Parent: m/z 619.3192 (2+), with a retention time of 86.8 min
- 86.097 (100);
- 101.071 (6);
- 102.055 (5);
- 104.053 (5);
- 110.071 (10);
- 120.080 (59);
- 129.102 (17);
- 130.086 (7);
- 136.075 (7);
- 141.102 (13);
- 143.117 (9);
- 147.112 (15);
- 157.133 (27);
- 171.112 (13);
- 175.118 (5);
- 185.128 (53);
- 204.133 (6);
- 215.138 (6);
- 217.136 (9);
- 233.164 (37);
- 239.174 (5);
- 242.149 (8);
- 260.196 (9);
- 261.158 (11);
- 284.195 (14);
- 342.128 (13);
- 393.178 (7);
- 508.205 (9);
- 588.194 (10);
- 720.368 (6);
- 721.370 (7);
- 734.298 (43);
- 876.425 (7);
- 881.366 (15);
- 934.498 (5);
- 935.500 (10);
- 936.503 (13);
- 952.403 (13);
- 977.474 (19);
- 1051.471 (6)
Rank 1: FLTSDIEGDIK (prob. 0.90)
Calculated mass: 1236.6238 Da
Share of listed intensity explained: 46%
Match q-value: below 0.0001
Neutral mass: 1236.624 Da
Ions assigned: immonium L/I (86.097), immonium E (102.055), immonium F (120.080), y1-H2O (129.102), y1-NH3 (130.086), y1 (147.112), int LT (215.138), a2 (233.164), y2 (260.196), b2 (261.158), y8 (876.425), y9 (977.474)

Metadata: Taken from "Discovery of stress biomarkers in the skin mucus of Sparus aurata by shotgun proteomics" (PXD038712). Species of origin: Sparus aurata. Sample details: material: skin mucus; treatment: hypoxia. Digested with trypsin. Mass spectrometer used: Q Exactive.